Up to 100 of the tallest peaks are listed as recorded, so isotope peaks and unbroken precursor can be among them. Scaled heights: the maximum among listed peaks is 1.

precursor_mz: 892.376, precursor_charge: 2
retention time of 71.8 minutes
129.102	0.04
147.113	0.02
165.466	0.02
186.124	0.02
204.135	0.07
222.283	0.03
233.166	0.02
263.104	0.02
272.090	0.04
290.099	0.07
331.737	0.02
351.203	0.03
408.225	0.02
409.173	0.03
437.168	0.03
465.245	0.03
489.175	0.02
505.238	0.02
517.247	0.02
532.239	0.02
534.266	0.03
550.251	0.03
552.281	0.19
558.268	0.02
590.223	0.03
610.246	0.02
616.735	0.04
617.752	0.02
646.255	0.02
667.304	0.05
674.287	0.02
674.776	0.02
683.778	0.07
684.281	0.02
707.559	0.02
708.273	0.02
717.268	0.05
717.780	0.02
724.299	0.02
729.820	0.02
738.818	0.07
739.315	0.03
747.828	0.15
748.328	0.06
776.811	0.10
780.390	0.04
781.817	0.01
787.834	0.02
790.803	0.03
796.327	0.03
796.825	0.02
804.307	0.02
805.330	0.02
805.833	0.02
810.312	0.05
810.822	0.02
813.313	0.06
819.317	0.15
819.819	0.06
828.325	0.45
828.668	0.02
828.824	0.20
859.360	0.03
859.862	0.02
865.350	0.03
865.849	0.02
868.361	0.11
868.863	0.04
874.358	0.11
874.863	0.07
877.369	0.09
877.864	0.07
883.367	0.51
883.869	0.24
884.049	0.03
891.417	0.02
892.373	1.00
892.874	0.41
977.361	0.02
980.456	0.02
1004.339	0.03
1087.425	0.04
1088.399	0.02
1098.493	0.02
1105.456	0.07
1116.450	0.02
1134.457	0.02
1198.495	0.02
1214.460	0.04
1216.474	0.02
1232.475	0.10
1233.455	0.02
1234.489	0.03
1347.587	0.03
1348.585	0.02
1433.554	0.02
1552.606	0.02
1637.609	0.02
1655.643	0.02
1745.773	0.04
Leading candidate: SSDFLESAELDSGGFGK with a calcium ion in place of two protons (+37.947 Da) (unlocalised)
Confidence: 0.90
Source protein: Receptor-interacting serine/threonine-protein kinase 1 (RIPK1, Q13546)
Residues: 14-30
Protein's organism: Homo sapiens
Neutral mass: 1782.737 Da
Interpreted peaks:
- 147.11: y1
- 204.14: y2
- 351.20: y3
- 408.23: y4
- 465.25: y5
- 552.28: y6
- 667.30: y7
- 780.39: y8
- 1105.46: y11
- 1234.49: y12
- 617.75: y12²⁺
- 1347.59: y13
- 674.29: y13²⁺
- 747.83: y14²⁺
- 805.33: y15²⁺
- 290.10: b3
- 437.17: b4
- 550.25: b5
- 1004.34: b9
- 1232.48: b11
- 1433.55: b14
- 1637.61: b16
- 129.10: y1-H2O
- 186.12: y2-H2O
- 534.27: y6-H2O
- 1087.43: y11-H2O
- 1216.47: y12-H2O
- 738.82: y14-H2O²⁺
- 796.33: y15-H2O²⁺
- 272.09: b3-H2O
- 532.24: b5-H2O
- 1214.46: b11-H2O
- 409.17: a4
- 883.37: parent-H2O²⁺
- 892.37: parent²⁺
- 263.10: int(DF)
- 739.32: y14-H2O²⁺+i
- 748.33: y14²⁺+i
- 796.83: y15-H2O²⁺+i
- 805.83: y15²⁺+i
- 883.87: parent-H2O²⁺+i
- 892.87: parent²⁺+i
- 1348.59: y13+i

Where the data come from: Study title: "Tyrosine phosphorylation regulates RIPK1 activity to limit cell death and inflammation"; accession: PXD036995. Biological source: Homo sapiens. Sample details: strain: HEK293T; material: cells; genotype: overexpression of Flag-tagged human RIPK1; treatment: anti-Flag pull-down of Flag-RIPK1; extract: anti-Flag immunoprecipitate, in-gel tryptic digest. The protease here was trypsin. Data were collected with HCD fragmentation on Orbitrap Fusion.